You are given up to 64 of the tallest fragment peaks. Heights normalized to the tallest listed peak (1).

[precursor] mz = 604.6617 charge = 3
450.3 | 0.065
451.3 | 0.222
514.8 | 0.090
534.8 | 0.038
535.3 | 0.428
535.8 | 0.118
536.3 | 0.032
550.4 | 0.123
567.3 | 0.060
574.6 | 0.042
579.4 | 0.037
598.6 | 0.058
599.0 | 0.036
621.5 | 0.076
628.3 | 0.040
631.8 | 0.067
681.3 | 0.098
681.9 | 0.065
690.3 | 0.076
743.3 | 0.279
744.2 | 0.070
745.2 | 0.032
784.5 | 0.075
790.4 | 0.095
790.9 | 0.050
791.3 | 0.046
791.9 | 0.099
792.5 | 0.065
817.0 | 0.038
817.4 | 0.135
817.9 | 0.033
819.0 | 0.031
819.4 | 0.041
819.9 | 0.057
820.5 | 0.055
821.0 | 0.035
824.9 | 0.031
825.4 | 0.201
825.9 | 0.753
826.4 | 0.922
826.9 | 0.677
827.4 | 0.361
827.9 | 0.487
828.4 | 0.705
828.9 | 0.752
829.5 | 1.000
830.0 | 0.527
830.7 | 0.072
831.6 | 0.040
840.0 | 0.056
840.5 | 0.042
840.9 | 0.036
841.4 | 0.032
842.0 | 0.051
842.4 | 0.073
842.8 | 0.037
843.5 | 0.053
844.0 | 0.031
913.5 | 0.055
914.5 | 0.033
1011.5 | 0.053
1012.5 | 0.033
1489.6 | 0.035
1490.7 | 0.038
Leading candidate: (+304.21)-YC(+57.02)DREYAVK(+304.21) (90%)
PTMs: a TMTpro tag on the N-terminus, carbamidomethylation on C2 and a TMTpro tag on K9 | Molecular formula: C68[13C]14H128N16[15N]4O23S | Calculated mass: 1810.9533 Da | Mass error: +5.5 ppm | Share of listed intensity explained: 18% | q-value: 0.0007 | Organism: Macaca mulatta | Order not shown by the fragments: Y1-C2
Marked peaks:
b4++: 450.3
y1: 451.3
b5++: 514.8
y6++: 535.3
y2: 550.4
y3: 621.5
b2: 628.3
b7++: 631.8
b8++: 681.3
b3: 743.3
b3 isotope: 744.2
y4: 784.5
y5: 913.5
y5 isotope: 914.5
b5-NH3: 1011.5
b5-NH3 isotope: 1012.5

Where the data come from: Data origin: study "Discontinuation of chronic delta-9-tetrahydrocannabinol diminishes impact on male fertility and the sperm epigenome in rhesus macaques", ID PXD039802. Origin (species): Macaca mulatta. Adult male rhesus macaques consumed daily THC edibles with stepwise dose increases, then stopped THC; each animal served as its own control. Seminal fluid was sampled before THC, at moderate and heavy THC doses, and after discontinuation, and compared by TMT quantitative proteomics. The sample: run type: fraction series; material: seminal fluid; mixed conditions: pre-THC, moderate THC, heavy THC and post-discontinuation samples plus pooled reference. The proteins had been digested by trypsin. The peptides were measured on Orbitrap Fusion. MS2 resolution: low (0.5 m/z tolerance).